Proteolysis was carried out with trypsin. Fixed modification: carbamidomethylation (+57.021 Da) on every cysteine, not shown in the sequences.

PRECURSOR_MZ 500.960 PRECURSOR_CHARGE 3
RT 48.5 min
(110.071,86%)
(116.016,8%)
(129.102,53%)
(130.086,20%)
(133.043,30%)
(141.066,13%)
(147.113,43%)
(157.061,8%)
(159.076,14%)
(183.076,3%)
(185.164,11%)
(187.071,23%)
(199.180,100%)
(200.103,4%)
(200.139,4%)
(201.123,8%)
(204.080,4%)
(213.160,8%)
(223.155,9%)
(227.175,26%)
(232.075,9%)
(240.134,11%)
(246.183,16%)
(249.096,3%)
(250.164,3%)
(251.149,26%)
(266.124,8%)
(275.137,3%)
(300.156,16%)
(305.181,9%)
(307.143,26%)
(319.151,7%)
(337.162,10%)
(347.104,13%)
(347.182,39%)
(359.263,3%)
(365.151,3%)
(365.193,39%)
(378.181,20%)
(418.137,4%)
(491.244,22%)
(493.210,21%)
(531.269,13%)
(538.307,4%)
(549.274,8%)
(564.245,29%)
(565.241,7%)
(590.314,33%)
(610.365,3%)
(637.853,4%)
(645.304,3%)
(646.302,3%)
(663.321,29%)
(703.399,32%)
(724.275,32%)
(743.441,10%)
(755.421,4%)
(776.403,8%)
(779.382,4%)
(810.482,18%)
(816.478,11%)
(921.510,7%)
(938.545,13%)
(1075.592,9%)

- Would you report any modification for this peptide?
  No, none.

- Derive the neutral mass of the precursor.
  A neutral mass of 1499.858 Da follows from (m/z − 1.00728) × 3.

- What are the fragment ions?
  147.113,y(1) +K
246.183,y(2) +V
359.263,y(3) +L
610.365,y(5) +NH
810.482,y(7) +SL
938.545,y(8) +Q
1075.592,y(9) +H
538.307,y(9)²⁺
637.853,y(11)²⁺ +AQ
227.175,b(2) +II
129.102,y(1)-H2O
130.086,y(1)-NH3
921.510,y(8)-NH3
199.180,a(2)
337.162,internal AQH
110.071,immonium H

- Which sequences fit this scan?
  {"IIAQHQSLNHLVK": "99%"}
Probable co-eluting peptide: HLNPSNICADACK, 3+, precursor 500.56. Ions: b(2) 251.149, y(2) 307.143, b(3) 365.193, y(3) 378.181, y(4) 493.210, b(5) 549.274, y(5) 564.245, b(6) 663.321, y(6) 724.275, b(7) 776.403